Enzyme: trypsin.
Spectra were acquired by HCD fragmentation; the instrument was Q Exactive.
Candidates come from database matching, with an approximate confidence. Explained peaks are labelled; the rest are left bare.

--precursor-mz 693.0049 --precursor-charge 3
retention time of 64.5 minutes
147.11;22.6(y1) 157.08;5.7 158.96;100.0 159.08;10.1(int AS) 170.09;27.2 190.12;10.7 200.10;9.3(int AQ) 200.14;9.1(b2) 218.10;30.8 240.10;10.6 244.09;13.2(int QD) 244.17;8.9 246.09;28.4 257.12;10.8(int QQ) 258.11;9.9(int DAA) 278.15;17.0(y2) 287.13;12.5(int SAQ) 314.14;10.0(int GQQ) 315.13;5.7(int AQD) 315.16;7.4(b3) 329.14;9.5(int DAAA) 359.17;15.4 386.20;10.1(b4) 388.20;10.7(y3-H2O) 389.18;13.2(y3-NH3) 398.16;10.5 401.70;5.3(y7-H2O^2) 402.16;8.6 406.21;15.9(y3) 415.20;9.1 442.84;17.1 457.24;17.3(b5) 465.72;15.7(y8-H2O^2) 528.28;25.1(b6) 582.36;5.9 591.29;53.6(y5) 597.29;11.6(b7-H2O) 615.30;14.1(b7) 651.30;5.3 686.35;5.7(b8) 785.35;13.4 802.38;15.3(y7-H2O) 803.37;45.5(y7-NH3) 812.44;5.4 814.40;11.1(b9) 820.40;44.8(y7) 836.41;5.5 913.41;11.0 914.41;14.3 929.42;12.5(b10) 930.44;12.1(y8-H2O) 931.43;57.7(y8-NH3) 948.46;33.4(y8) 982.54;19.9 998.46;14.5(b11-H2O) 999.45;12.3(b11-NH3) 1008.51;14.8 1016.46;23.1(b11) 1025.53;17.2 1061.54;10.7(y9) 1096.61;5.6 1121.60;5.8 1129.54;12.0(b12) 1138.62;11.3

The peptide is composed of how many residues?
Its length is 20 residues.

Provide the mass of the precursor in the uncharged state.
The m/z less the proton mass (1.00728), all multiplied by 3, is 2075.993 Da.

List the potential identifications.
1. AKDAAASAQDSLQQTGQQMK [0.99]

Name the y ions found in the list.
y1, y2, y3, y5, y7, y8 and y9.